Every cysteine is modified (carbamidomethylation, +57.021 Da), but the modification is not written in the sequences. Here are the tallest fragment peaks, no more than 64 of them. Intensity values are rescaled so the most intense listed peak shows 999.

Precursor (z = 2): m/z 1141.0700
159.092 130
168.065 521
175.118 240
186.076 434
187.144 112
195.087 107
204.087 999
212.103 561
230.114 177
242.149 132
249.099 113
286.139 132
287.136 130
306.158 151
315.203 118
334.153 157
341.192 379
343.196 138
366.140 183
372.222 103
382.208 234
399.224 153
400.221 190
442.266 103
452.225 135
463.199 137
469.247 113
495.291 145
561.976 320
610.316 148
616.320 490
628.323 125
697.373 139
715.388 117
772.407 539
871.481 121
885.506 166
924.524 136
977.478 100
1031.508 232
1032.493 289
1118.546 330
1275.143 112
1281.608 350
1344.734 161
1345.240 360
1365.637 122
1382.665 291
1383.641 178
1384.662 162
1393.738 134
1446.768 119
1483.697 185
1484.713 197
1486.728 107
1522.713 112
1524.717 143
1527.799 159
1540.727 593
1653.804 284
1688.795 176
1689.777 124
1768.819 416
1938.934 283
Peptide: GTAIGIDLGTTYSCVGVFQHGK
Confidence: very high
Formula: C100H157N27O32S | Calculated monoisotopic mass: 2280.1209 Da | Error: +2.0 ppm | Protein's organism: Ovis aries | Order not shown by the fragments: G1-A3, H20-K22
Fragment matches:
| m/z | ion |
|---|---|
| 1540.727 | y14+ |
| 212.103 | b3-H2O+ |
| 772.407 | y7+ |
| 616.320 | y5+ |
| 1768.819 | y16+ |
| 341.192 | y3+ |
| 1281.608 | y11+ |
| 1118.546 | y10+ |
| 1382.665 | y12+ |
| 1653.804 | y15+ |
| 1938.934 | y18+ |
| 382.208 | b5-H2O+ |
| 1031.508 | y9+ |
| 1484.713 | y13+ M+1 |
| 400.221 | b5+ |
| 1483.697 | y13+ |
| 230.114 | b3+ |
| 399.224 | int. IGID |
| 610.316 | b7-H2O+ |
| 495.291 | b6-H2O+ |
| 343.196 | b4+ |
| 452.225 | y4-NH3+ |
| 286.139 | int. GID |
| 242.149 | int. AIG |
| 628.323 | b7+ |
| 1365.637 | y12-NH3+ |
| 871.481 | y8+ |
| 315.203 | a4+ |
| 715.388 | y6+ |
| 469.247 | y4+ |
| 1522.713 | y14-H2O+ |
| 195.087 | int. HG |
| 372.222 | a5+ |

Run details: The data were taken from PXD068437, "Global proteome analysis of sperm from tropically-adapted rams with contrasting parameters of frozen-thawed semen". The sample analysed here came from Ovis aries. Experimental condition: strain: hair sheep. Cleaved with trypsin. MS/MS acquired on Q Exactive Plus.